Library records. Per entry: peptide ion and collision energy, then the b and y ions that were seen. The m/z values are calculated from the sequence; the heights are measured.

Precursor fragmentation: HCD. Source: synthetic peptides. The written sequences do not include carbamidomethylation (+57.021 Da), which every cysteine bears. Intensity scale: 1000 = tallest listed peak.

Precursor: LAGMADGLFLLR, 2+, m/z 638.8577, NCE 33
- [175.119, 177] y1
- [185.128, 460] b2
- [242.150, 790] b3
- [288.203, 103] y2
- [373.190, 54] b4
- [401.287, 114] y3
- [444.228, 17] b5
- [452.766, 4] y8^2
- [518.286, 19] y9^2
- [548.355, 286] y4
- [559.254, 12] b6
- [582.316, 12] y11^2
- [616.276, 11] b7
- [661.440, 75] y5
- [718.461, 679] y6
- [729.360, 7] b8
- [833.488, 655] y7
- [876.428, 6] b9
- [904.525, 1000] y8
- [989.512, 4] b10
- [1035.566, 143] y9
- [1092.587, 824] y10
- [1163.624, 213] y11

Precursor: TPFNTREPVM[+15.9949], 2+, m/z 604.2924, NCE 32
- [166.053, 1000] y1
- [199.108, 321] b2
- [265.122, 87] y2
- [346.176, 123] b3
- [362.174, 186] y3
- [423.709, 87] b7^2
- [460.219, 61] b4
- [472.235, 207] b8^2
- [491.217, 35] y4
- [505.242, 19] y8^2
- [521.769, 369] b9^2
- [553.769, 668] y9^2
- [647.318, 108] y5
- [717.368, 95] b6
- [748.366, 302] y6
- [846.410, 225] b7
- [862.409, 758] y7
- [1009.477, 759] y8
- [1042.532, 350] b9
- [1106.530, 96] y9

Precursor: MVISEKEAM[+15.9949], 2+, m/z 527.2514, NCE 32
- [166.053, 155] y1
- [231.116, 804] b2
- [237.090, 56] y2
- [344.200, 40] b3
- [366.133, 34] y3
- [412.197, 40] y7^2
- [431.232, 14] b4
- [494.228, 253] y4
- [623.271, 201] y5
- [710.303, 1000] y6
- [817.412, 18] b7
- [823.387, 1000] y7
- [888.450, 24] b8
- [922.455, 135] y8

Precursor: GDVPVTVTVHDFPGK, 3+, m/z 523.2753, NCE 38
- [147.113, 677] y1
- [173.056, 257] b2
- [204.134, 311] y2
- [272.124, 130] b3
- [301.187, 1000] y3
- [350.674, 241] y6^2
- [369.177, 47] b4
- [400.208, 48] y7^2
- [448.255, 516] y4
- [450.732, 172] y8^2
- [500.267, 184] y9^2
- [550.790, 290] y10^2
- [563.282, 265] y5
- [648.851, 52] y12^2
- [700.341, 542] y6
- [799.410, 203] y7
- [900.457, 465] y8
- [999.526, 215] y9
- [1100.573, 391] y10
- [1199.642, 70] y11

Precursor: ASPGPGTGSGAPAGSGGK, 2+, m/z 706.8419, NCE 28
- [147.113, 3] y1
- [159.076, 4] b2
- [256.129, 3] b3
- [261.156, 5] y3
- [313.151, 14] b4
- [405.209, 5] y5
- [410.203, 7] b5
- [467.225, 4] b6
- [550.770, 89] y14^2
- [568.273, 9] b7
- [573.299, 27] y7
- [579.281, 20] y15^2
- [627.807, 1000] y16^2
- [644.336, 5] y8
- [671.323, 21] y17^2
- [701.358, 12] y9
- [788.390, 11] y10
- [840.385, 5] b11
- [845.411, 33] y11
- [946.459, 9] y12
- [1003.480, 7] y13
- [1100.533, 20] y14
- [1152.528, 3] b15
- [1157.555, 16] y15
- [1254.607, 6] y16